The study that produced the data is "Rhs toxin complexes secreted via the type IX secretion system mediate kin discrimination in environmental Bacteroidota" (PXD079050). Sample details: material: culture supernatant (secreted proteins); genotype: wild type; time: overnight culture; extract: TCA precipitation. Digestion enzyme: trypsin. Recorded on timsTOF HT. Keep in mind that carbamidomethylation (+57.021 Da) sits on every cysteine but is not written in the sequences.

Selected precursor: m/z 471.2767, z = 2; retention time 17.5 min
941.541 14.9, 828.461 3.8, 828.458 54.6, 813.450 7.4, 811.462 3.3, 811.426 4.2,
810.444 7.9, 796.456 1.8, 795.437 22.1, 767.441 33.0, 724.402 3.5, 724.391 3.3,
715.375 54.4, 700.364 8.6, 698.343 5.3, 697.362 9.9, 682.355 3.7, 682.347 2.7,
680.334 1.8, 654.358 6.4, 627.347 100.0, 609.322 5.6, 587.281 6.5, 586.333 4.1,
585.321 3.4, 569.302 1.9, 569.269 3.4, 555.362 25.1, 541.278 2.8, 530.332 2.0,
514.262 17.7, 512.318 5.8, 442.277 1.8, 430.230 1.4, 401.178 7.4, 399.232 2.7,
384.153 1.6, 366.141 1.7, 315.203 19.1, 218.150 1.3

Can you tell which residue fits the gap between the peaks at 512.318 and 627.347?
Gap: 115.029 | Match: aspartate (D) | Residue mass: 115.027

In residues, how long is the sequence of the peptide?
Number of residues: 8.

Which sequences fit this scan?
- IIERDPAK, probability 99%

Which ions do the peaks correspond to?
{"627.35": "b5", "828.46": "y7", "715.38": "y6", "767.44": "a7", "795.44": "b7", "315.20": "y3", "514.26": "IERD internal", "941.54": "parent", "697.36": "y6-H2O", "810.44": "y7-H2O", "401.18": "ERD internal", "512.32": "b4", "698.34": "y6-NH3", "811.43": "y7-NH3", "586.33": "y5", "724.40": "b6", "399.23": "IER internal", "569.30": "y5-NH3", "430.23": "y4", "218.15": "y2"}

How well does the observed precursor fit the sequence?
Theoretical m/z 471.2744; mass error +5.0 ppm.

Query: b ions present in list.
b4, b5, b6 and b7.